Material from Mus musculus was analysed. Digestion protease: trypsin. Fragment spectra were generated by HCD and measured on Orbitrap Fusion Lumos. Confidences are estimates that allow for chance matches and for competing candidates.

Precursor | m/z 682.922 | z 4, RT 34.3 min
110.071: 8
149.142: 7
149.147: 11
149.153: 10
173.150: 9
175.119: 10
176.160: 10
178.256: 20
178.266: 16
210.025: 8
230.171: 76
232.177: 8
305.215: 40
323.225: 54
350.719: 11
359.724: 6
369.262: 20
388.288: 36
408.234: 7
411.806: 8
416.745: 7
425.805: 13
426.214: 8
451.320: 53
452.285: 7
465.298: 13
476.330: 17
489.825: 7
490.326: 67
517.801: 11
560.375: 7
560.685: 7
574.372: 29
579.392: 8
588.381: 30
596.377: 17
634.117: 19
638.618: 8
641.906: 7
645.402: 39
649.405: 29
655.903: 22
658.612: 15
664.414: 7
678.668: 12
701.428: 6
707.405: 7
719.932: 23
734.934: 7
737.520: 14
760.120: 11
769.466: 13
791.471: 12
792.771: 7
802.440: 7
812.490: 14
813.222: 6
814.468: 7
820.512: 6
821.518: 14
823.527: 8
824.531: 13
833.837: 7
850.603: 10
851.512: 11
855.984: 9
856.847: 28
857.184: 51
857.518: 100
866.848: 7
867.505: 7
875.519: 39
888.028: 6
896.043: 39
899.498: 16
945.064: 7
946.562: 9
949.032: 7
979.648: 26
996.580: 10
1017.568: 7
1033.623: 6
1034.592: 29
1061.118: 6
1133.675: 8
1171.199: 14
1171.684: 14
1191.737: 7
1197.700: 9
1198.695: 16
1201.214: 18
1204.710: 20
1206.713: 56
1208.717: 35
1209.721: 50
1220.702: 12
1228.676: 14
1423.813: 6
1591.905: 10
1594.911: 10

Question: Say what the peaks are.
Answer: H immonium at 110.071, whole tag at 305.215, b1^2 at 369.262, b2^2 at 425.805, y1 at 451.320, b3^2 at 490.326, b5^2 at 574.372, y2 at 588.381, y5^2 at 596.377, y3 at 645.402, b6^2 at 655.903, prec-NH3^4 at 678.668, y7-NH3^2 at 701.428, b7^2 at 719.932, b1 at 737.520, b12^3 at 760.120, b8^2 at 769.466, y8^2 at 791.471, b2 at 850.603, y10^2 at 875.519, b3 at 979.648, y12^2 at 996.580, y5 at 1191.737

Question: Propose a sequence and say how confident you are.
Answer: (+304.21)-K(+304.21)LEPAYQVNK(+304.21)GHK(+304.21) (confidence 0.99)

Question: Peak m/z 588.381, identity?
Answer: Peak m/z 588.381 -> y2: the last 2 residues (HK), charge 1+.

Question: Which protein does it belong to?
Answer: Myosin-binding protein C, cardiac-type (Mybpc3, O70468), residues 364 to 376.

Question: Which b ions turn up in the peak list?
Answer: b1, b2, b3, b5, b6, b7, b8 and b12.